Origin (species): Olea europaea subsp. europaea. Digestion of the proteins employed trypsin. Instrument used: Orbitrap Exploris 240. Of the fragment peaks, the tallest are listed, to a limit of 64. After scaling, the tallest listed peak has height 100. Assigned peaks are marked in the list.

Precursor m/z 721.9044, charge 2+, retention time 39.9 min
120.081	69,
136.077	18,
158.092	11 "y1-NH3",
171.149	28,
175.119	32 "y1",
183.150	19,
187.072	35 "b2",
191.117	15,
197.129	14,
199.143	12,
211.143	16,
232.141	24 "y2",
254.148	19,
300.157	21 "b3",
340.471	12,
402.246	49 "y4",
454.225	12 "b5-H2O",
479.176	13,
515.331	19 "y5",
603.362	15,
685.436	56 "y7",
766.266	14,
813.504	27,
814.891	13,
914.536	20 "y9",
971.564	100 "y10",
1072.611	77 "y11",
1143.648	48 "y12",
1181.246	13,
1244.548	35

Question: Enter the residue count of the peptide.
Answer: Its length is 15 residues.

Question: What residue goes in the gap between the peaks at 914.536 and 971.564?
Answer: The interval measures 57.028 and matches glycine (G), residue mass 57.021.

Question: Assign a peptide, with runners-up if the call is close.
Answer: EGLATGTQGLIGLGR
Posterior probability: 0.99

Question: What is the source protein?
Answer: Basic 7S globulin-like (OLEA9_A080644, A0A8S0T352), residues 162 to 176.

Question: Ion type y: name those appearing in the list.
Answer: y1, y2, y4, y5, y7, y9, y10, y11 and y12.

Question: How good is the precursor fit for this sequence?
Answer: theoretical_mz=721.9017; error=+3.7 ppm.

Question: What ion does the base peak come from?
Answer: m/z 971.564 corresponds to y10, i.e. the last 10 residues (GTQGLIGLGR), charge 1+.